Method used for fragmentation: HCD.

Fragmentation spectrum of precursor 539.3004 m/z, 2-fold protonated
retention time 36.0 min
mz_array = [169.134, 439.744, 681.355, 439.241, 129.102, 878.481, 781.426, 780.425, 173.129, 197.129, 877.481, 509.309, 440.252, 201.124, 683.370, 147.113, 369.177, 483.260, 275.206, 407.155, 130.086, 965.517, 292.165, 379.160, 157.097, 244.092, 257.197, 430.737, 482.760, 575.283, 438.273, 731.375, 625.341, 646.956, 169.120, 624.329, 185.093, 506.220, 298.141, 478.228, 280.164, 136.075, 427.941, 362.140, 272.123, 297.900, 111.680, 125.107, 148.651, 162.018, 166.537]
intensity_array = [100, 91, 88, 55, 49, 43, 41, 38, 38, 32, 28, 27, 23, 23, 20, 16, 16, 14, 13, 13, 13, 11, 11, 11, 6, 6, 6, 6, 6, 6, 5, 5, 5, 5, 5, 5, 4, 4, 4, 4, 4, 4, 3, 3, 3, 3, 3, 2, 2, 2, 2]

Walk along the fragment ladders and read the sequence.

Precursor at m/z 539.3004 and 2+, hence neutral mass 1076.586 Da.

y ladder, starting at 19.018 for water plus a proton, read from the C-terminus:
y1 147.113: +128.095 = K
y2 275.206: +128.093 = K
y3 438.273: +163.067 = Y
y4 509.309: +71.036 = A
y5 624.329: +115.020 = D
y6 681.355: +57.026 = G
y7 780.425: +99.070 = V
y8 877.481: +97.056 = P
From the final y ion to the full peptide (MH+): 200.11 = a gap that may be L/I + S, or T + V (this step gives no order)

So far the sequence reads <200.11>PVGDAYKK, with masses in place of the unread parts.

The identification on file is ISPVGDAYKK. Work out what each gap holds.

IS weighs 200.116, for the gap of 200.11.
Calculated mass 1076.587 Da; observed 1076.586 Da.

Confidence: secure
Ion assignments: {"681.355": "y6", "439.241": "y8^2", "129.102": "y1-H2O", "780.425": "y7", "173.129": "a2", "877.481": "y8", "509.309": "y4", "201.124": "b2", "147.113": "y1", "369.177": "PVGD internal", "275.206": "y2", "407.155": "GDAY internal", "130.086": "y1-NH3", "244.092": "GDA internal", "257.197": "y2-H2O", "430.737": "y8-NH3^2", "482.760": "y9^2", "438.273": "y3", "624.329": "y5", "478.228": "DAYK internal", "280.164": "b3-H2O", "136.075": "immonium Y", "272.123": "VGD internal"}